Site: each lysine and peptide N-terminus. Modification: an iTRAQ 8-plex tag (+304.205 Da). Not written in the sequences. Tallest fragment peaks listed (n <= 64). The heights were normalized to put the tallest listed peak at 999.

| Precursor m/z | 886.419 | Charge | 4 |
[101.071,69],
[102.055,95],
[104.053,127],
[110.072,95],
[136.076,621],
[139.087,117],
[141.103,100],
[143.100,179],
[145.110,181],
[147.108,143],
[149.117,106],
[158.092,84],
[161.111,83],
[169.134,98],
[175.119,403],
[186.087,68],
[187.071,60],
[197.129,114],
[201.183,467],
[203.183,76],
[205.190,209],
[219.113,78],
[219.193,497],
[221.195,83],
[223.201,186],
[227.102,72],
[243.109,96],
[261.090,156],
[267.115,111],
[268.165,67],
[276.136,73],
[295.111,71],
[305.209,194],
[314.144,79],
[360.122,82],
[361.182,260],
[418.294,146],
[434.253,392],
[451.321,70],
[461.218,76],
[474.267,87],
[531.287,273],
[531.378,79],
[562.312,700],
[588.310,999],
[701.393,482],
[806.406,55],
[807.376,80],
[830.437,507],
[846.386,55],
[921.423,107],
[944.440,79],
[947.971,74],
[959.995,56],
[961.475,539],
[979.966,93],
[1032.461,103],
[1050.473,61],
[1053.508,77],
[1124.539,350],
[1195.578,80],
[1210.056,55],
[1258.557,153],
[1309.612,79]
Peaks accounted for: 101.071 [immonium Q], 102.055 [immonium E], 104.053 [immonium M], 136.076 [immonium Y], 158.092 [y1-NH3], 175.119 [y1], 186.087 [NA internal], 187.071 [GE internal], 219.113 [AF internal], 243.109 [QN internal], 261.090 [ME internal], 267.115 [YM-CO internal], 276.136 [FQ internal], 295.111 [YM internal], 314.144 [QNA internal], 360.122 [PM[Oxidation]D internal], 361.182 [y3], 434.253 [b1], 474.267 [y4], 531.287 [y5], 562.312 [b2], 588.310 [y6], 701.393 [y7], 806.406 [b4], 830.437 [y8], 921.423 [b5], 944.440 [b10^2+], 961.475 [y9], 979.966 [b11^2+], 1032.461 [b6-H2O], 1050.473 [b6], 1053.508 [b12^2+], 1124.539 [y10], 1195.578 [y11], 1210.056 [b15^2+], 1309.612 [y12]
Hits: {"EQPM[Oxidation]DEEM[Oxidation]KEAFQNAYMELGGLGER": "99%"}
PTMs: oxidation on M4 and oxidation on M8; Molecular formula: C136[13C]14H236N38[15N]2O52S3; Calculated monoisotopic mass: 3541.6625 Da; Explained intensity: 66%; Bonds covered: 19 of 24; Protein match: Sodium/potassium-transporting ATPase subunit alpha (A0A3Q1G984); Location: 514-538; Protein's organism: Acanthochromis polyacanthus; Measured neutral mass: 3541.647 Da

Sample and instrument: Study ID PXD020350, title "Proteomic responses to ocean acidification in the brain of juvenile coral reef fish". Sample organism: Acanthochromis polyacanthus. Recorded for this sample: material: whole brain; time: juvenile, 5 weeks old; extract: protein, tryptic peptides, SCX fractionated; mixed channels: control and elevated CO2 (short-term, long-term, inter-generational) for sensitive and tolerant parental phenotypes. Enzymatic digestion was performed using trypsin. Instrument used: Q Exactive HF.